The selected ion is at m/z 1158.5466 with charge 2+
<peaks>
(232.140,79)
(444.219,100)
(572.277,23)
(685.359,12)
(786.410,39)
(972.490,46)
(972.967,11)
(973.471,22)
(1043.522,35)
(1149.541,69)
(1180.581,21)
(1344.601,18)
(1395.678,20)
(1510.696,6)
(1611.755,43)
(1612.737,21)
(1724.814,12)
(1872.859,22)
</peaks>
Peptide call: ELEGYLTDNTHAWTLQPDGR
How sure: secure, 99%
Mods: none
Monoisotopic mass: 2315.0818 Da
Error: -1.4 ppm
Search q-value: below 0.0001
Species: Pseudomonas putida
Precursor neutral mass: 2315.079 Da
Residues the ladder does not order: E1-E3, G4-Y5, N9-T10, P17-D18, G19-R20
Annotated peaks: 232.140 -> y(2) | 444.219 -> y(4) | 572.277 -> y(5) | 685.359 -> y(6) | 786.410 -> y(7) | 972.490 -> y(8) | 972.967 -> y(17)++ | 973.471 -> y(17)++ isotope | 1043.522 -> y(9) | 1149.541 -> precursor-H2O++ | 1180.581 -> y(10) | 1344.601 -> b(12) | 1395.678 -> y(12) | 1510.696 -> y(13) | 1611.755 -> y(14) | 1724.814 -> y(15) | 1872.859 -> b(16)

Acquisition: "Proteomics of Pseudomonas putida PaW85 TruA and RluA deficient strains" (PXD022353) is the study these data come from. The material is from Pseudomonas putida KT2440. Experimental condition: strain: PaW85 (KT2440 isogenic); material: whole cells; genotype: wild type; medium: M9 glucose + casamino acids; time: mid-log phase. The protease used was trypsin. MS instrument: LTQ Orbitrap XL.